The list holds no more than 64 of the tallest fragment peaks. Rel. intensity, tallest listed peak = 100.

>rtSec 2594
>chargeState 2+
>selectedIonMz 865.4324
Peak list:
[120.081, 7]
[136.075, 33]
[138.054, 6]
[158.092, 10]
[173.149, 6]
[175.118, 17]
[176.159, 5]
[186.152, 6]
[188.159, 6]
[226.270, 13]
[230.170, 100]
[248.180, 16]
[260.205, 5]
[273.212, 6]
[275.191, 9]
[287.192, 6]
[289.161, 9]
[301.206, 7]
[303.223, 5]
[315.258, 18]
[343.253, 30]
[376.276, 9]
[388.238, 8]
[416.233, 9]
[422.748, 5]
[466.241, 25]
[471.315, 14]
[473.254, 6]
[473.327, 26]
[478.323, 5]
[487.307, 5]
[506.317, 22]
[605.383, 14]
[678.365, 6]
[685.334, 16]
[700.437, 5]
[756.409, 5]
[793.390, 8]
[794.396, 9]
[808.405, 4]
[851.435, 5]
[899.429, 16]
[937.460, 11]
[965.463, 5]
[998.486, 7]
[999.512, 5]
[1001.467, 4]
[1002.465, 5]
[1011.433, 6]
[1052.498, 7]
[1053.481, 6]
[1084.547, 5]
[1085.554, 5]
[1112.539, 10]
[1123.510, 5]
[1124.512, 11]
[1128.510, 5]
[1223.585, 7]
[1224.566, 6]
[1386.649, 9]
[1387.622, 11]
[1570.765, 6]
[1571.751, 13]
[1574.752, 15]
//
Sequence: [+229.1629]-LYGDDATYLAEGGR
Est. probability: 99%
Modifications: a TMT 6/10/11-plex tag on the N-terminus
Chemical formula: C73[13C]4H117N18[15N]O26
Error: -1.1 ppm
Bond coverage: 6 of 13
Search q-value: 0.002
Taxon: Homo sapiens
Order not fixed by the main ion series: G3-D4, A6-E11
Peaks accounted for:
136.075,imm. Y
158.092,y(1)-17
175.118,y(1)
230.170,cleaved tag
289.161,y(3)
315.258,a(1)
343.253,b(1)
478.323,a(2)
506.317,b(2)
678.365,b(4)
793.390,b(5)
1052.498,y(10)
1387.622,y(13)

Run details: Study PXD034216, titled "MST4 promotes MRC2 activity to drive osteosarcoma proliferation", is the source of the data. The sample derives from Homo sapiens. Digestion: trypsin. The spectra come from Orbitrap Fusion, and fragmentation was by HCD.